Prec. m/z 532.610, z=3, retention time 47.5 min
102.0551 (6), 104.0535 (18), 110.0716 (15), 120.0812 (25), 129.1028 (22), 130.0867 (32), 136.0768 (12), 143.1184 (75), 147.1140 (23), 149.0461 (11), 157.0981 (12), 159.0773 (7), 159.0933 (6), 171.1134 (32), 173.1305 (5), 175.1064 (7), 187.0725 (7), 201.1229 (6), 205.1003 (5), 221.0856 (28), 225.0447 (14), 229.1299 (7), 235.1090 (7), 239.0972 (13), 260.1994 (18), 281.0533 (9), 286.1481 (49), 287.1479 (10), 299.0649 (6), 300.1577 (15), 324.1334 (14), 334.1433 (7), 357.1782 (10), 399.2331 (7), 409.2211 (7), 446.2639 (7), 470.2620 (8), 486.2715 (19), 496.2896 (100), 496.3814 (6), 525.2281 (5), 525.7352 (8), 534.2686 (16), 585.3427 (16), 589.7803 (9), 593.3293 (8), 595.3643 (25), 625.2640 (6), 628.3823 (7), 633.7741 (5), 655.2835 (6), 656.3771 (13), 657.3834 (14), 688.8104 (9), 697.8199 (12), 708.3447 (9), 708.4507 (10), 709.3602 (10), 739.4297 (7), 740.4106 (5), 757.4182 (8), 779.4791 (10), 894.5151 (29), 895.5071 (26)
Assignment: IRSEVATMDFADLK
Confidence: 99%
PTMs: none
Elemental formula: C69H114N18O23S
Calculated mass: 1594.8025 Da
Intensity explained: 26%
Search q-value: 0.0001
Precursor neutral mass: 1594.808 Da
Order not fixed by the main ion series: I1-E4, M8-D9, A11-D12
Labelled peaks:
ion	m/z
imm(E)	102.0551
imm(M)	104.0535
imm(F)	120.0812
y1-H2O	129.1028
y1-NH3	130.0867
y1	147.1140
y2	260.1994
int. EVA	300.1577
int. DFA	334.1433
y4	446.2639
b4	486.2715
b5	585.3427
y5	593.3293
a6	628.3823
b6	656.3771
b7-NH3	740.4106
b7	757.4182

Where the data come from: The material is from Saccharomyces cerevisiae. Percoll-gradient purified mitochondria from YPGlyA-grown cells, guanidine lysis, acetone precipitation, tryptic digestion; Evosep One with Orbitrap Exploris 480, DDA positive mode; searches include phosphoadenosine (HKSTY) and phosphorylation variable modifications. Sample conditions: material: mitochondria; genotype: wild type; method: Orbitrap Exploris 480, DDA positive mode. Enzyme: trypsin. For these spectra the fragmentation method was HCD.